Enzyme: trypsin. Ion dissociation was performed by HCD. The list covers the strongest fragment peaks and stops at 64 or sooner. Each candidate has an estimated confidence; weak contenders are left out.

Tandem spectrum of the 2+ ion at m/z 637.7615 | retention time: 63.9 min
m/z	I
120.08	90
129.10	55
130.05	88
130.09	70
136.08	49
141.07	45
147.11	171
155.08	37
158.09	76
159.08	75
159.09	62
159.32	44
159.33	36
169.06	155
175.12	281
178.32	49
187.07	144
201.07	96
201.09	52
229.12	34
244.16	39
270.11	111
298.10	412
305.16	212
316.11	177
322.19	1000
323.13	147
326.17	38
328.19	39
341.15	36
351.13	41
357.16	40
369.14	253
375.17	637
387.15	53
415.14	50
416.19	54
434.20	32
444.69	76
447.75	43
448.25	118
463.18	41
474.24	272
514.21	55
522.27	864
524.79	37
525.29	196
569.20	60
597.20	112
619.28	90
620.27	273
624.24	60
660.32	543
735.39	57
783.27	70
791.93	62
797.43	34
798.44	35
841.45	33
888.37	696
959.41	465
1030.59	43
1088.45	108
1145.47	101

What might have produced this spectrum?
EGEAC[Nethylmaleimide]WVC[Nethylmaleimide]K (very high)

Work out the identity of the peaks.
{"y1-18": 129.10, "y1-17": 130.09, "y1": 147.11, "a2": 159.08, "imm W": 159.09, "b2-18": 169.06, "b2": 187.07, "EA internal": 201.09, "b3-18": 298.10, "b3": 316.11, "y2-18": 357.16, "b4-18": 369.14, "y2": 375.17, "b4": 387.15, "C[Nethylmaleimide]W internal": 415.14, "y5^2+": 444.69, "y3": 474.24, "C[Nethylmaleimide]WV internal": 514.21, "b5-18": 597.20, "y4": 660.32, "b6-18": 783.27, "y5": 888.37, "y6": 959.41, "y7": 1088.45, "y8": 1145.47}

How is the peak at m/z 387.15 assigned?
m/z 387.15: b4, the first 4 residues (EGEA), charge 1+.